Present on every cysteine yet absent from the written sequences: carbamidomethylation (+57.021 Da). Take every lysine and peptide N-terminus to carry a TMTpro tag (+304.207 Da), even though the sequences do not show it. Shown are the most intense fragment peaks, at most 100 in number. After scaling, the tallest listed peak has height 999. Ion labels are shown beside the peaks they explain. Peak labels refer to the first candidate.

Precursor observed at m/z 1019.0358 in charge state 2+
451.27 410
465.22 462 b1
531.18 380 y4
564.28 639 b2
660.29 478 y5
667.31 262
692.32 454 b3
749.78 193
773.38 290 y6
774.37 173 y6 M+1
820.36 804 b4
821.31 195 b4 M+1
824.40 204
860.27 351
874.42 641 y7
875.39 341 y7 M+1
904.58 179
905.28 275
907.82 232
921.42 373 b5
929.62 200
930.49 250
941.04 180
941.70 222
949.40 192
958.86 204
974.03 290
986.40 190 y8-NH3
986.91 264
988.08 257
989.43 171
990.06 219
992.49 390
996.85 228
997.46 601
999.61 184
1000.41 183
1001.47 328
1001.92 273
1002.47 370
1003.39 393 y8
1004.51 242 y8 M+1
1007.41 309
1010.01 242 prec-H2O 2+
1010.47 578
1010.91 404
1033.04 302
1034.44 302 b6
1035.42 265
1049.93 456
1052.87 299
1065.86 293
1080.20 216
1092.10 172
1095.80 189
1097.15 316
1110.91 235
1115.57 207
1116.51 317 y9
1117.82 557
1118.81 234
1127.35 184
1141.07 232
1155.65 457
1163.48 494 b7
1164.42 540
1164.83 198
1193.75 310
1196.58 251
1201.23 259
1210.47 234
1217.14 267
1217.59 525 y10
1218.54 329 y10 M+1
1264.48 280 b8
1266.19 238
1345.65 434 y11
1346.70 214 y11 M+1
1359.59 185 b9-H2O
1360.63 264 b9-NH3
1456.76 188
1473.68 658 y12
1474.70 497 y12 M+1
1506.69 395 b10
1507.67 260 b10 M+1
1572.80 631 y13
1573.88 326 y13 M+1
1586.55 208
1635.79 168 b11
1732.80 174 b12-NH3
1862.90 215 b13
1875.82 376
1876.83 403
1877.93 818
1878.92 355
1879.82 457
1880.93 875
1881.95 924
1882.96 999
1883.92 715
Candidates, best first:
1. CVQQTIETIEENIR	confident
Theoretical neutral mass: 2036.0533 Da; Error: +1.8 ppm; Intensity explained: 37%; Precursor neutral mass: 2036.057 Da; Residues the ladder does not order: N12-I13

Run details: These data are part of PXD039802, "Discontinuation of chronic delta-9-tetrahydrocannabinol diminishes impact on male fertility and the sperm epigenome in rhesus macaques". Sample organism: Macaca mulatta. The sample: run type: fraction series; material: seminal fluid; mixed conditions: pre-THC, moderate THC, heavy THC and post-discontinuation samples plus pooled reference. Proteolytic enzyme: trypsin. The instrument was Orbitrap Fusion. Expect fragment mass errors of up to 0.5 m/z.